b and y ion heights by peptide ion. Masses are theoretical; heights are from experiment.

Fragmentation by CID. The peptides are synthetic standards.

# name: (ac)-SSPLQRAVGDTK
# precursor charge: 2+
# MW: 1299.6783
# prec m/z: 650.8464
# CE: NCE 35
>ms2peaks
m=248.160;h=380 = y2
m=295.661;h=20 = y6^2
m=363.187;h=20 = y3
m=391.711;h=10 = b7^2
m=420.209;h=120 = y4
m=427.219;h=10 = b4
m=469.756;h=20 = b9^2
m=519.277;h=60 = y5
m=542.809;h=200 = y10^2
m=577.794;h=40 = b11^2
m=586.325;h=170 = y11^2
m=590.314;h=40 = y6
m=711.378;h=40 = b6
m=746.416;h=50 = y7
m=782.416;h=70 = b7
m=874.474;h=30 = y8
m=881.484;h=250 = b8
m=938.505;h=60 = b9
m=987.558;h=10 = y9
m=1053.532;h=999 = b10
m=1084.611;h=30 = y10
m=1154.580;h=80 = b11
END

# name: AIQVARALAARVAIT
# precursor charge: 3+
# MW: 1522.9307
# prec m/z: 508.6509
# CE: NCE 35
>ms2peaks
m=185.128;h=20 = b2
m=233.150;h=170 = y2
m=313.187;h=20 = b3
m=320.200;h=10 = b6^2
m=355.719;h=20 = b7^2
m=403.255;h=20 = y4
m=407.761;h=10 = y8^2
m=412.255;h=90 = b4
m=447.780;h=150 = b9^2
m=483.293;h=50 = b5
m=556.849;h=30 = y11^2
m=559.356;h=10 = y5
m=561.349;h=70 = b11^2
m=606.383;h=80 = y12^2
m=610.883;h=80 = b12^2
m=630.393;h=40 = y6
m=639.394;h=10 = b6
m=646.401;h=999 = b13^2
m=670.412;h=220 = y13^2
m=701.430;h=90 = y7
m=702.944;h=629 = b14^2
m=710.431;h=30 = b7
END

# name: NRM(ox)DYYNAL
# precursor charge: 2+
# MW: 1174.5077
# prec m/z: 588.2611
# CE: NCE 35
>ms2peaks
m=203.139;h=40 = y2
m=317.182;h=30 = y3
m=418.187;h=10 = b3
m=480.245;h=60 = y4
m=487.195;h=70 = b7^2
m=522.714;h=999 = b8^2
m=533.214;h=20 = b4
m=696.277;h=110 = b5
m=859.340;h=100 = b6
m=973.383;h=100 = b7
m=1044.420;h=40 = b8
END

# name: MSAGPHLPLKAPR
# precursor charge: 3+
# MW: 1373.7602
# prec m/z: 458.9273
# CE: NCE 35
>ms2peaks
m=219.080;h=70 = b2
m=272.172;h=70 = y2
m=290.117;h=20 = b3
m=341.224;h=90 = y6^2
m=343.209;h=40 = y3
m=347.138;h=20 = b4
m=397.766;h=30 = y7^2
m=444.191;h=40 = b5
m=452.739;h=410 = b9^2
m=466.295;h=10 = y8^2
m=471.304;h=30 = y4
m=514.822;h=340 = y9^2
m=516.787;h=20 = b10^2
m=543.333;h=370 = y10^2
m=578.851;h=999 = y11^2
m=581.250;h=20 = b6
m=600.832;h=20 = b12^2
m=622.367;h=679 = y12^2
m=681.441;h=50 = y6
m=694.334;h=20 = b7
END

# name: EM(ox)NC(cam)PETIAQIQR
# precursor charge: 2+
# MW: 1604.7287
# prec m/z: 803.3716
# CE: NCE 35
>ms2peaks
m=277.085;h=10 = b2
m=303.178;h=130 = y2
m=391.128;h=40 = b3
m=416.262;h=200 = y3
m=528.296;h=20 = y9^2
m=544.320;h=360 = y4
m=551.159;h=100 = b4
m=608.311;h=40 = y10^2
m=615.357;h=999 = y5
m=665.333;h=50 = y11^2
m=728.441;h=190 = y6
m=777.254;h=50 = b6
m=829.489;h=210 = y7
m=878.302;h=20 = b7
m=958.532;h=30 = y8
m=991.386;h=130 = b8
m=1055.584;h=829 = y9
m=1062.423;h=50 = b9
m=1190.482;h=60 = b10
m=1215.615;h=60 = y10
m=1303.566;h=60 = b11
m=1329.658;h=80 = y11
m=1431.624;h=40 = b12
END

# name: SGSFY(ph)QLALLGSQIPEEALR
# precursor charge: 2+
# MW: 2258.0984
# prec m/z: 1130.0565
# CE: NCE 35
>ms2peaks
m=488.283;h=30 = y4
m=617.325;h=20 = y5
m=622.191;h=20 = b5
m=714.378;h=979 = y6
m=750.249;h=20 = b6
m=827.462;h=220 = y7
m=863.333;h=50 = b7
m=934.371;h=110 = b8
m=940.979;h=10 = y16^2
m=955.521;h=90 = y8
m=1014.514;h=20 = y17^2
m=1042.553;h=190 = y9
m=1047.455;h=270 = b9
m=1058.030;h=30 = y18^2
m=1086.541;h=20 = y19^2
m=1099.574;h=999 = y10
m=1160.539;h=340 = b10
m=1212.658;h=529 = y11
m=1217.560;h=60 = b11
m=1304.592;h=40 = b12
m=1325.742;h=330 = y12
m=1396.779;h=210 = y13
m=1432.651;h=120 = b13
m=1509.864;h=100 = y14
m=1545.735;h=519 = b14
m=1637.922;h=60 = y15
m=1771.830;h=10 = b16
m=1900.873;h=20 = b17
m=1971.910;h=20 = b18
END

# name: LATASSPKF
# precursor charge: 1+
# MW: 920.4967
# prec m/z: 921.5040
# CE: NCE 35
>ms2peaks
m=286.176;h=40 = b3
m=294.181;h=90 = y2
m=357.213;h=50 = b4
m=391.234;h=999 = y3
m=444.245;h=20 = b5
m=478.266;h=330 = y4
m=531.277;h=120 = b6
m=565.298;h=260 = y5
m=628.330;h=20 = b7
m=636.335;h=210 = y6
m=737.383;h=629 = y7
m=756.425;h=200 = b8
m=808.420;h=90 = y8
END

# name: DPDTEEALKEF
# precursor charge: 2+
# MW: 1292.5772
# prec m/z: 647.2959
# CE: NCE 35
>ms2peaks
m=213.087;h=30 = b2
m=295.129;h=140 = y2
m=328.114;h=70 = b3
m=368.697;h=20 = y6^2
m=423.224;h=519 = y3
m=429.162;h=90 = b4
m=433.219;h=50 = y7^2
m=483.743;h=30 = y8^2
m=500.235;h=170 = b9^2
m=536.308;h=210 = y4
m=541.256;h=70 = y9^2
m=558.204;h=160 = b5
m=564.756;h=759 = b10^2
m=589.782;h=290 = y10^2
m=607.345;h=220 = y5
m=687.247;h=150 = b6
m=736.388;h=200 = y6
m=758.284;h=300 = b7
m=865.430;h=170 = y7
m=871.368;h=999 = b8
m=966.478;h=100 = y8
m=999.463;h=440 = b9
m=1081.505;h=50 = y9
m=1128.505;h=430 = b10
END

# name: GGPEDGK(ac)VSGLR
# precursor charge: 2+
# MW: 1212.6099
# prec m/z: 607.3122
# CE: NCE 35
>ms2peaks
m=175.119;h=30 = y1
m=212.103;h=10 = b3
m=288.203;h=30 = y2
m=341.146;h=70 = b4
m=342.153;h=80 = b7^2
m=345.224;h=260 = y3
m=432.257;h=629 = y4
m=456.173;h=200 = b5
m=501.764;h=70 = y9^2
m=513.194;h=20 = b6
m=531.325;h=400 = y5
m=550.291;h=999 = y10^2
m=578.801;h=60 = y11^2
m=683.299;h=140 = b7
m=701.430;h=110 = y6
m=758.452;h=559 = y7
m=782.368;h=350 = b8
m=869.400;h=180 = b9
m=873.479;h=410 = y8
m=926.421;h=30 = b10
m=1002.521;h=50 = y9
m=1039.505;h=120 = b11
END

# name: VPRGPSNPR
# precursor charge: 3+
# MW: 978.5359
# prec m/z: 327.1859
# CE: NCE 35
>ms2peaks
m=175.119;h=20 = y1
m=272.172;h=50 = y2
m=297.672;h=120 = b6^2
m=386.215;h=20 = y3
m=392.215;h=90 = y7^2
m=440.741;h=999 = y8^2
m=473.247;h=10 = y4
END

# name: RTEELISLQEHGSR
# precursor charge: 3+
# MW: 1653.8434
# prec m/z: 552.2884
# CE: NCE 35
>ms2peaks
m=175.119;h=40 = y1
m=228.619;h=180 = y4^2
m=258.156;h=70 = b2
m=262.151;h=50 = y2
m=293.141;h=40 = y5^2
m=315.166;h=20 = b5^2
m=319.172;h=519 = y3
m=357.170;h=80 = y6^2
m=371.708;h=60 = b6^2
m=387.199;h=60 = b3
m=413.712;h=260 = y7^2
m=415.224;h=150 = b7^2
m=456.231;h=789 = y4
m=457.228;h=729 = y8^2
m=471.766;h=40 = b8^2
m=513.770;h=100 = y9^2
m=516.241;h=340 = b4
m=535.796;h=120 = b9^2
m=570.312;h=80 = y10^2
m=585.274;h=829 = y5
m=600.317;h=70 = b10^2
m=629.325;h=999 = b5
m=634.833;h=50 = y11^2
m=668.846;h=300 = b11^2
m=697.357;h=210 = b12^2
m=699.355;h=50 = y12^2
m=713.333;h=879 = y6
m=740.873;h=120 = b13^2
m=742.409;h=749 = b6
m=749.878;h=130 = y13^2
m=826.417;h=210 = y7
m=829.441;h=490 = b7
m=913.449;h=440 = y8
m=942.525;h=260 = b8
m=1026.533;h=30 = y9
m=1070.584;h=90 = b9
m=1199.627;h=120 = b10
END

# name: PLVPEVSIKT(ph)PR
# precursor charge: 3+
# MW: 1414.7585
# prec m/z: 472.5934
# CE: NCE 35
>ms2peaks
m=175.119;h=80 = y1
m=211.144;h=300 = b2
m=227.096;h=120 = y3^2
m=272.172;h=999 = y2
m=291.144;h=10 = y4^2
m=310.213;h=250 = b3
m=347.686;h=30 = y5^2
m=391.202;h=70 = y6^2
m=407.265;h=50 = b4
m=440.736;h=390 = y7^2
m=453.186;h=110 = y3
m=482.297;h=30 = b9^2
m=505.258;h=140 = y8^2
m=536.308;h=100 = b5
m=553.784;h=719 = y9^2
m=572.804;h=200 = b10^2
m=581.281;h=80 = y4
m=603.318;h=480 = y10^2
m=621.331;h=20 = b11^2
m=635.376;h=90 = b6
m=659.860;h=170 = y11^2
m=694.365;h=40 = y5
m=722.408;h=30 = b7
m=781.397;h=40 = y6
m=835.492;h=120 = b8
m=880.465;h=10 = y7
m=963.587;h=30 = b9
END